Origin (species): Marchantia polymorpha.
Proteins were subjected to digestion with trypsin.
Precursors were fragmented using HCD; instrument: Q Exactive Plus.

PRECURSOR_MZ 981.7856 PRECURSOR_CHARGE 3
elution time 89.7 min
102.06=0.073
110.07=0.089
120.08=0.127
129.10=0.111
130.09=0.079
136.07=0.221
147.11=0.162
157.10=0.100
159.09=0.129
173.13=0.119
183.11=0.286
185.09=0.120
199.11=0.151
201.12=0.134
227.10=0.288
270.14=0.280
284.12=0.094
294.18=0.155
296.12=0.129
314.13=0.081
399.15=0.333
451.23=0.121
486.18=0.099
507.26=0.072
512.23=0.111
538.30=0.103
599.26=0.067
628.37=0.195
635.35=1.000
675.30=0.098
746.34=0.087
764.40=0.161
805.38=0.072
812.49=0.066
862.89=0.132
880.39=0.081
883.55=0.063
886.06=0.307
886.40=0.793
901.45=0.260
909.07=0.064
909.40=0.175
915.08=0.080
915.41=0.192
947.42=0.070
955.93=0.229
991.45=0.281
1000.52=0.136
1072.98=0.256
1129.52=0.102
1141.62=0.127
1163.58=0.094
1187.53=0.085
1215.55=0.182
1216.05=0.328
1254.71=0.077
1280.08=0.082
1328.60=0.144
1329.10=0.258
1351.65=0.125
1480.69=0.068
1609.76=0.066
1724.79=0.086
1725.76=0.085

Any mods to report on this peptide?
No.

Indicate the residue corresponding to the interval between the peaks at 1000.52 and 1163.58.
gap=163.06; residue=tyrosine (Y); residue mass=163.06

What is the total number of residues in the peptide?
The peptide is 25 residues long.

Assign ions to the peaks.
147.11 -> y1; 294.18 -> y2; 538.30 -> y4; 635.35 -> y5; 764.40 -> y6; 901.45 -> y7; 451.23 -> y7²⁺; 1000.52 -> y8; 1163.58 -> y9; 1351.65 -> y11; 1609.76 -> y13; 805.38 -> y13²⁺; 1724.79 -> y14; 862.89 -> y14²⁺; 955.93 -> y15²⁺; 991.45 -> y16²⁺; 1072.98 -> y17²⁺; 1129.52 -> y18²⁺; 1215.55 -> y20²⁺; 1280.08 -> y21²⁺; 1328.60 -> y22²⁺; 886.06 -> y22³⁺; 915.08 -> y23³⁺; 201.12 -> b2; 129.10 -> y1-H2O; 130.09 -> y1-NH3; 947.42 -> y15-NH3²⁺; 183.11 -> b2-H2O; 270.14 -> b3-H2O; 173.13 -> a2; 157.10 -> int(SP-CO); 185.09 -> int(SP); 199.11 -> int(PE-CO); 227.10 -> int(PE); 284.12 -> int(PEG); 296.12 -> int(SPE-H2O); 314.13 -> int(SPE); 399.15 -> int(PEGD); 512.23 -> int(PEGDL); 675.30 -> int(PEGDLY); 102.06 -> imm(E); 110.07 -> imm(H); 120.08 -> imm(F); 136.07 -> imm(Y); 159.09 -> imm(W); 886.40 -> y22³⁺ 13C; 915.41 -> y23³⁺ 13C; 1216.05 -> y20²⁺ 13C; 1329.10 -> y22²⁺ 13C

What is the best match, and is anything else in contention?
LSSPEGDLYAWDEESTYVHEPPFFK, probability 0.99